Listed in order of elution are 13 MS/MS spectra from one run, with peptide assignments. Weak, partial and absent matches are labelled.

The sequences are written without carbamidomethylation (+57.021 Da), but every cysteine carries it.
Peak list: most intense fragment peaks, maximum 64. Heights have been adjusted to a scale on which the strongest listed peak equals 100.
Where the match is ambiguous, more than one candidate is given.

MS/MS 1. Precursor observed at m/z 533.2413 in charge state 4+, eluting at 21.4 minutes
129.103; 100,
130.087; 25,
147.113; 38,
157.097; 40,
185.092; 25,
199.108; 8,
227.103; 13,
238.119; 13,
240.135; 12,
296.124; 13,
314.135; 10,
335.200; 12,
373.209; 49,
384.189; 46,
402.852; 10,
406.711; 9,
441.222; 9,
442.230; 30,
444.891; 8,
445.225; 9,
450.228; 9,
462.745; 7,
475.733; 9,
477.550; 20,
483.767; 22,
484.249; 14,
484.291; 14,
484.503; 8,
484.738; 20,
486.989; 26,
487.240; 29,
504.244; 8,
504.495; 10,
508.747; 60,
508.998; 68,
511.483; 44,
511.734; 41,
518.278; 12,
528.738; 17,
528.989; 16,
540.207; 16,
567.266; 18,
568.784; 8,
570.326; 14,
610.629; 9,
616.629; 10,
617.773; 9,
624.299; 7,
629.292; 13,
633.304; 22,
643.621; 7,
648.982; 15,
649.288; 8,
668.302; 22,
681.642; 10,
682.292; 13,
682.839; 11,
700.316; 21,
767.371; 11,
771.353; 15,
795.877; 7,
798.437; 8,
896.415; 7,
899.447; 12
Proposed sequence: unidentified

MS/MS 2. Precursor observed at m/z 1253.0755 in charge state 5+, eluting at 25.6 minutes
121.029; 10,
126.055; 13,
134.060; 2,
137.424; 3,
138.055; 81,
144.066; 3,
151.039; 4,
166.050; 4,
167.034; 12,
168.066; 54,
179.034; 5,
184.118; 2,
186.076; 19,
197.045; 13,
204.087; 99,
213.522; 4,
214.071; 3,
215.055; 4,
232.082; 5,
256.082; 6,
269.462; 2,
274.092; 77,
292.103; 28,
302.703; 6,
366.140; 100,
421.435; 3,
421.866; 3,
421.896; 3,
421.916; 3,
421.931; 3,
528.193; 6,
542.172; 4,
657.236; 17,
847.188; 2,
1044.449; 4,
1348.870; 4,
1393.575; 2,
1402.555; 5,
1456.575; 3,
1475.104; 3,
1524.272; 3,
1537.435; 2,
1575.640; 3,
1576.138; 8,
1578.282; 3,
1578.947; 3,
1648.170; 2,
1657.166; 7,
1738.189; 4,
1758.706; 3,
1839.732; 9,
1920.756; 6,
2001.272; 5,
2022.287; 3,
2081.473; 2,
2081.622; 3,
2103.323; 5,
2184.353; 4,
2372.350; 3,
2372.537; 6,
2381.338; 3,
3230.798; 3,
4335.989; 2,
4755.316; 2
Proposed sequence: unknown

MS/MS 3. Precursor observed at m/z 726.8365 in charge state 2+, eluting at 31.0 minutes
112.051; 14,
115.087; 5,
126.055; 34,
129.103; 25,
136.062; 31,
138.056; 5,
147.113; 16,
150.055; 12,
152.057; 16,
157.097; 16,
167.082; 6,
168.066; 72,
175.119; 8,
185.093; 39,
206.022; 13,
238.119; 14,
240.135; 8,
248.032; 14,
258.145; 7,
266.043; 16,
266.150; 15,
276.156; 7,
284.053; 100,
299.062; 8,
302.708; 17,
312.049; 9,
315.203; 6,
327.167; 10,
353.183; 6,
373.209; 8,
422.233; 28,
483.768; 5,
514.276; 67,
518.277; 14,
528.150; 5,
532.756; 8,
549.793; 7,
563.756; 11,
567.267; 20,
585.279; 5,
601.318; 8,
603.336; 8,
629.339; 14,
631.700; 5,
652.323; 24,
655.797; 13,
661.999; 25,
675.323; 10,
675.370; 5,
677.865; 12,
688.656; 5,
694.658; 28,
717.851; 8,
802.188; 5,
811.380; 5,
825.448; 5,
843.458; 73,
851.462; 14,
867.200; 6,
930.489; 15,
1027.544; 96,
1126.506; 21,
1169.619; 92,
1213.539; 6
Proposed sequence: no confident match

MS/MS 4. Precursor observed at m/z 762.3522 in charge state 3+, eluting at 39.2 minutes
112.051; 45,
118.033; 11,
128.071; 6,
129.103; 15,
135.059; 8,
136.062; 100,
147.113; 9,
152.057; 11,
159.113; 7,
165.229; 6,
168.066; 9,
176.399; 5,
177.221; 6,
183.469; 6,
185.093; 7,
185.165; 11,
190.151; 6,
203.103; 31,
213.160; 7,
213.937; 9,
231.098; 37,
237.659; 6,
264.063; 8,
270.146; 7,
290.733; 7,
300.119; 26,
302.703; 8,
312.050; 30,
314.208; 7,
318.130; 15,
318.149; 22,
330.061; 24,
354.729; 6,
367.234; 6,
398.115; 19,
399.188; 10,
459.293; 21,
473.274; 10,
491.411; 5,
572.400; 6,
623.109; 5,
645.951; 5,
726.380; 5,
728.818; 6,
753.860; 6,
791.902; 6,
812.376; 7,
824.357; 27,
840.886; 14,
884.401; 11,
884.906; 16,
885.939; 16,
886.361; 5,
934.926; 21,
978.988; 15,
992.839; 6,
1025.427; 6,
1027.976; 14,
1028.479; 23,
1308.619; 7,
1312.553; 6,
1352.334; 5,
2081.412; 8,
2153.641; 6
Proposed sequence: TESVTSGPMSPEGSPSKS[Phospho]PSKK (low) / TESVTSGPMSPEGS[Phospho]PSKSPSKK (very low) / TESVTSGPMSPEGSPS[Phospho]KSPSKK (very low) / TESVTSGPMS[Phospho]PEGSPSKSPSKK (very low)
The doubt is over which residue is modified.
Organism: Homo sapiens
Assigned peaks for the leading candidate: 147.113 [y_1+], 459.293 [y_4+], 1308.619 [y_12+], 812.376 [y_15++], 840.886 [y_16++], 884.401 [y_17++], 934.926 [y_18++], 1027.976 [y_20++], 231.098 [b_2+], 318.130 [b_3+], 129.103 [y_1-H2O+], 791.902 [y_16-H3PO4++], 885.939 [y_18-H3PO4++], 978.988 [y_20-H3PO4++], 300.119 [b_3-H2O+], 399.188 [b_4-H2O+], 203.103 [a_2+], 884.906 [y_17++ isotope], 1028.479 [y_20++ isotope]

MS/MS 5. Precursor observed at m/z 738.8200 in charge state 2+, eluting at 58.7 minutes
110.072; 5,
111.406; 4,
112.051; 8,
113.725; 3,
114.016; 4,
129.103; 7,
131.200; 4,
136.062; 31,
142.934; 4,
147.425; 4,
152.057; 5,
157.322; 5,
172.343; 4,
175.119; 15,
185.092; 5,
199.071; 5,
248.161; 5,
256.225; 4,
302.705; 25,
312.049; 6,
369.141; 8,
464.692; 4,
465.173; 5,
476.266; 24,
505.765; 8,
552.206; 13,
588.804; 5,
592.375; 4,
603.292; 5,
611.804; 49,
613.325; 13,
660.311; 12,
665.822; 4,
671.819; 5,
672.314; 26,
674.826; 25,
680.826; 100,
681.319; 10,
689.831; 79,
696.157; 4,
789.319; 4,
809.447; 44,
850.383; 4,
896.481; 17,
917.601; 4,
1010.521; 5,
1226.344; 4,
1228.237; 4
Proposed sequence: SS[Phospho]PDNSPVHGMLR (moderate) / S[Phospho]SPDNSPVHGMLR (very low)
The doubt is over which residue is modified.
Organism: Homo sapiens
Assigned peaks for the leading candidate: 175.119 [y_1+], 476.266 [y_4+], 613.325 [y_5+], 809.447 [y_7+], 896.481 [y_8+], 1010.521 [y_9+], 505.765 [y_9++], 611.804 [y_11++], 603.292 [y_11-NH3++], 369.141 [b_4-H3PO4+], 689.831 [p-H3PO4++], 185.092 [int. SP], 110.072 [imm H]

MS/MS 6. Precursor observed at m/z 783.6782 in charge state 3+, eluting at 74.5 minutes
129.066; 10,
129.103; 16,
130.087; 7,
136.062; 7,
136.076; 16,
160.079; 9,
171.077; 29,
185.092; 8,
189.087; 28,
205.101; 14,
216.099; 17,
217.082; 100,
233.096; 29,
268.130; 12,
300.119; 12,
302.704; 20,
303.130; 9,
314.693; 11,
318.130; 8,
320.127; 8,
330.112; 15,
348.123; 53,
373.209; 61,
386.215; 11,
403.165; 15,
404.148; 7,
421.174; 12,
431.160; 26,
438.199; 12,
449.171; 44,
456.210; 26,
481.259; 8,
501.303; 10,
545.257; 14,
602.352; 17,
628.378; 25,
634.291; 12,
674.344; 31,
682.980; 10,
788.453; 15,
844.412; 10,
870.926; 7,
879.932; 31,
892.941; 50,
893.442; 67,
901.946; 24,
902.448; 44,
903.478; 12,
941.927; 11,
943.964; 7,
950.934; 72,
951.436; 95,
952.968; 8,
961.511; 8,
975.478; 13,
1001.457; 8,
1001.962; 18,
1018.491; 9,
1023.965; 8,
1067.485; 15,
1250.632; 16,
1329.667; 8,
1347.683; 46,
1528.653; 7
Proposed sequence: TDMTPSTTS[Phospho]PPSYDSVTKPEK (moderate) / TDMTPST[Phospho]TSPPSYDSVTKPEK (very low) / TDMTPS[Phospho]TTSPPSYDSVTKPEK (very low)
The doubt is over which residue is modified.
Organism: Homo sapiens
Assigned peaks for the leading candidate: 373.209 [y_3+], 501.303 [y_4+], 602.352 [y_5+], 788.453 [y_7+], 903.478 [y_8+], 1250.632 [y_11+], 1347.683 [y_12+], 674.344 [y_12++], 950.934 [y_17++], 1001.457 [y_18++], 217.082 [b_2+], 348.123 [b_3+], 449.171 [b_4+], 129.103 [y_1-H2O+], 130.087 [y_1-NH3+], 386.215 [y_7-NH3++], 1329.667 [y_12-H2O+], 901.946 [y_17-H3PO4++], 941.927 [y_17-H2O++], 330.112 [b_3-H2O+], 431.160 [b_4-H2O+], 189.087 [a_2+], 320.127 [a_3+], 421.174 [a_4+], 185.092 [int. PS], 205.101 [int. MT-CO], 233.096 [int. MT], 136.076 [imm Y], 902.448 [y_17-H3PO4++ isotope], 951.436 [y_17++ isotope], 1001.962 [y_18++ isotope]

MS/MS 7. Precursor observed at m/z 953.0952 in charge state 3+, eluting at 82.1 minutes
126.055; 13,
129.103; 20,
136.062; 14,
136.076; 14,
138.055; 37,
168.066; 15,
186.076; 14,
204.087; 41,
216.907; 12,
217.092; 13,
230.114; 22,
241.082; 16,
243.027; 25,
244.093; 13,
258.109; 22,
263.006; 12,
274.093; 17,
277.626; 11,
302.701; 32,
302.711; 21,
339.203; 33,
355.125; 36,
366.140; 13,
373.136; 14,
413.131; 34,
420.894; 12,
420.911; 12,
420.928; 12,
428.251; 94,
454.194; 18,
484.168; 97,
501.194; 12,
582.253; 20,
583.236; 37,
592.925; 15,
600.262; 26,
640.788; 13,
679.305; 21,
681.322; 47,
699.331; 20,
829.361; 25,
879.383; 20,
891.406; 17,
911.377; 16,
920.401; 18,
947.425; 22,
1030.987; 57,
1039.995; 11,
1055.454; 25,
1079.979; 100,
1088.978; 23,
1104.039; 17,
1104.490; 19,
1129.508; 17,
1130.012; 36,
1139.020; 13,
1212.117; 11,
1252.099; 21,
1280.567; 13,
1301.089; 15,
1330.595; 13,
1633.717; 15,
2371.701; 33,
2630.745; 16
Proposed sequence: [Gln->pyro-Glu]-QENGAVVPLQAGDGEEGPAPEPHS[Phospho]PPSK (high)
Formula: C119H182N33O47P
Share of listed intensity explained: 38%
Organism: Homo sapiens
Order not fixed by the main ion series: Q1-E2, G4-V6, P8-E16, G17-A19, P20-E21, P22-S24, P25-K28
Assigned peaks: 428.251 [y_4+], 829.361 [y_7+], 1055.454 [y_9+], 1280.567 [y_12+], 640.788 [y_12++], 1088.978 [y_21++], 241.082 [b_2+], 355.125 [b_3+], 582.253 [b_6+], 681.322 [b_7+], 129.103 [y_1-H2O+], 911.377 [y_18-NH3++], 1039.995 [y_21-H3PO4++], 1079.979 [y_21-H2O++], 1129.508 [y_22-H2O++], 1130.012 [y_22-NH3++], 947.425 [p-NH3+++], 244.093 [int. AGD], 339.203 [int. PLQ], 373.136 [int. GEEG]

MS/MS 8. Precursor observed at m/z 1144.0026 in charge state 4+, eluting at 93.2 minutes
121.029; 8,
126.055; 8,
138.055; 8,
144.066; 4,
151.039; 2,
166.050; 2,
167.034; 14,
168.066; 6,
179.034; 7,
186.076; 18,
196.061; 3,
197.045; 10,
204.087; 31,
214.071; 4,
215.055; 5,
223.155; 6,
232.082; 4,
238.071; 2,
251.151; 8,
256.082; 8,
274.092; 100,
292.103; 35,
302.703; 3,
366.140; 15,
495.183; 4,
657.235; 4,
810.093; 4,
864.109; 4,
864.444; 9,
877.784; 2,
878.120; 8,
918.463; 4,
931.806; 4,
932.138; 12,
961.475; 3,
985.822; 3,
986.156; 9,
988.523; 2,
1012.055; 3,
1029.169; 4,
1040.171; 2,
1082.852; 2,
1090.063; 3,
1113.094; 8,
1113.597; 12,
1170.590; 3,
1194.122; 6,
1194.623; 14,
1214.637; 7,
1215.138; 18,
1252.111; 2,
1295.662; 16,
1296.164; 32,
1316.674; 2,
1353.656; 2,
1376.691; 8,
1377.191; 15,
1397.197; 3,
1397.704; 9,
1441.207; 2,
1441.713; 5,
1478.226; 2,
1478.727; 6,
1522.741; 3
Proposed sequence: none found

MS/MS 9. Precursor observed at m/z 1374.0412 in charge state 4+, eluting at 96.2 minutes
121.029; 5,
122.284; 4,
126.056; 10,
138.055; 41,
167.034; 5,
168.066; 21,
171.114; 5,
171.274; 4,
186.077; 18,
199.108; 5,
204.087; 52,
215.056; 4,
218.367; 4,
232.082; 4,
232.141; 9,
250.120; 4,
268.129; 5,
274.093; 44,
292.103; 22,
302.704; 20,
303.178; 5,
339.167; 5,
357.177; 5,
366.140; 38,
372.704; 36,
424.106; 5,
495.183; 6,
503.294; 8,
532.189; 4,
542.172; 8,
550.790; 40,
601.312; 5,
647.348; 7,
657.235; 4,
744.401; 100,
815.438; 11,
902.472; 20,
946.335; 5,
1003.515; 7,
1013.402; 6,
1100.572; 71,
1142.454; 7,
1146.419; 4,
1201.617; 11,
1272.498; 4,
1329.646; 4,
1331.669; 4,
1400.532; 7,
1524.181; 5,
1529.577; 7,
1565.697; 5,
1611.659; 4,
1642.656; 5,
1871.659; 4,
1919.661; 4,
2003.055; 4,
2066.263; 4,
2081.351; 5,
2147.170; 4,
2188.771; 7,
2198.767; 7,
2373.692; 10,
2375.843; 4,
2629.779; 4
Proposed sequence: no peptide assigned

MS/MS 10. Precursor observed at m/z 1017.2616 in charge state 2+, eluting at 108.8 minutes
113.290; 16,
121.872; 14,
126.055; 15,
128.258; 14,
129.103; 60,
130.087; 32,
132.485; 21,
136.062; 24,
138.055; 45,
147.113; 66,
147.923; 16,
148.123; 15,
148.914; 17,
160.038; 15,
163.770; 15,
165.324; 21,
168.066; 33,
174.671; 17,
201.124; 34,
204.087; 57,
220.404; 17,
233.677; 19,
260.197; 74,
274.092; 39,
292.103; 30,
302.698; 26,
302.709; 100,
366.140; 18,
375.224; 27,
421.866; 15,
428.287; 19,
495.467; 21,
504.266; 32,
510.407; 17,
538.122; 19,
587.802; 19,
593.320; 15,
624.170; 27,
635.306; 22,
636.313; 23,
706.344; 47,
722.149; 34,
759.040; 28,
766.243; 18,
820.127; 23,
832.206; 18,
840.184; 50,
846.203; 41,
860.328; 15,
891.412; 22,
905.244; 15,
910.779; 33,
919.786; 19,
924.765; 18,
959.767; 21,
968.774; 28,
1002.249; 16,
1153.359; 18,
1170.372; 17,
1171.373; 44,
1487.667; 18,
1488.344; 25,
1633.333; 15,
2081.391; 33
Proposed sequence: no peptide assigned

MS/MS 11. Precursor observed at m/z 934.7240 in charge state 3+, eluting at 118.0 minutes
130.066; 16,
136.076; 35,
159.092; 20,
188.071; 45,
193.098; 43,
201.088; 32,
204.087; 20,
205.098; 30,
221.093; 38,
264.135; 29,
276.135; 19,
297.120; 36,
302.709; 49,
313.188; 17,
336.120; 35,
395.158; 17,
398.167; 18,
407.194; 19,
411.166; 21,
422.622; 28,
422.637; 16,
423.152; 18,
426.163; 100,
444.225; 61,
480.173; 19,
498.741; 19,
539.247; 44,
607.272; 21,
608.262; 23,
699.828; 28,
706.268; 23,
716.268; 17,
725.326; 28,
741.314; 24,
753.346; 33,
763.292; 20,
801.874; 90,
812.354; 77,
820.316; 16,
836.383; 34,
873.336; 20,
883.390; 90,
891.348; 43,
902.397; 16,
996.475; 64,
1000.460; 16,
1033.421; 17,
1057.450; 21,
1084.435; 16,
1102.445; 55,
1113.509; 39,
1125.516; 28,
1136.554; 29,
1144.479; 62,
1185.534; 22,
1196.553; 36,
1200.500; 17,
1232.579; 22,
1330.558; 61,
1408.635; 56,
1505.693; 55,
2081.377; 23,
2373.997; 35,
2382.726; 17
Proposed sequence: no reliable match

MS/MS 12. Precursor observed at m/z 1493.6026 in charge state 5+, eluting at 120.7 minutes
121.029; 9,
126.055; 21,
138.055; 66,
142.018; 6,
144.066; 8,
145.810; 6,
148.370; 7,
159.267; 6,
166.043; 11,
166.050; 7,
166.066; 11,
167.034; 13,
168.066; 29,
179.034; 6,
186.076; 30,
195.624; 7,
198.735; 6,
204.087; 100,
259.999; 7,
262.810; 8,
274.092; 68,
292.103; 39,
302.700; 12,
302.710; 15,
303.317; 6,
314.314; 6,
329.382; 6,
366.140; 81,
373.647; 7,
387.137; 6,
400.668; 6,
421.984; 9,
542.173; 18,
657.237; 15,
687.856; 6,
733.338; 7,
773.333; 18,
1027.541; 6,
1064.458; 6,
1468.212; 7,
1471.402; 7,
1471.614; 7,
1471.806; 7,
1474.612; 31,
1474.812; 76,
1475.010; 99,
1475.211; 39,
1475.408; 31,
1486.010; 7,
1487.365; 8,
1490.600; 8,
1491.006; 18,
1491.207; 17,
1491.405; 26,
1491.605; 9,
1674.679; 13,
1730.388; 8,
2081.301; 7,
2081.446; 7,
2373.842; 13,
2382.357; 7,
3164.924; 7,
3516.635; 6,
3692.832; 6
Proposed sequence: not identified

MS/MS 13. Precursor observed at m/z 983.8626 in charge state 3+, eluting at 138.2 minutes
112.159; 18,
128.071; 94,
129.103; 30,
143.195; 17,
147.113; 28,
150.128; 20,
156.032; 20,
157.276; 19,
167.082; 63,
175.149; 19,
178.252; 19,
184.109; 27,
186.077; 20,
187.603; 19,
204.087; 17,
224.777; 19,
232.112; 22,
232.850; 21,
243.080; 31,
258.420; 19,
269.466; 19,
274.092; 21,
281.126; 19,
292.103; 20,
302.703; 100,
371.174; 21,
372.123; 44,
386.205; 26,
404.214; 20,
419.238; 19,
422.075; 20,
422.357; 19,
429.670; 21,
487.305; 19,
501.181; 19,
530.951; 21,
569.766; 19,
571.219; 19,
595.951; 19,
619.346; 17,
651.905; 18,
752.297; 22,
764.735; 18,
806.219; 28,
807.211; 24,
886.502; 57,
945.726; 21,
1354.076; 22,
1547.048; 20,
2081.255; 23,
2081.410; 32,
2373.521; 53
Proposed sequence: unidentified

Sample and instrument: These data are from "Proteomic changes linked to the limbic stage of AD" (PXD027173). The specimen is from Homo sapiens. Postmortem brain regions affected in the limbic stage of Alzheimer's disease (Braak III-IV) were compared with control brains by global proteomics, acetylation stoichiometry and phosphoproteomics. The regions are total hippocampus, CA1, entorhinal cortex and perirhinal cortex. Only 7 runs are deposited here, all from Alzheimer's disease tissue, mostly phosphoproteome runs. Peptides were produced with trypsin as the protease. Instrument: Q Exactive HF (fragmentation by HCD).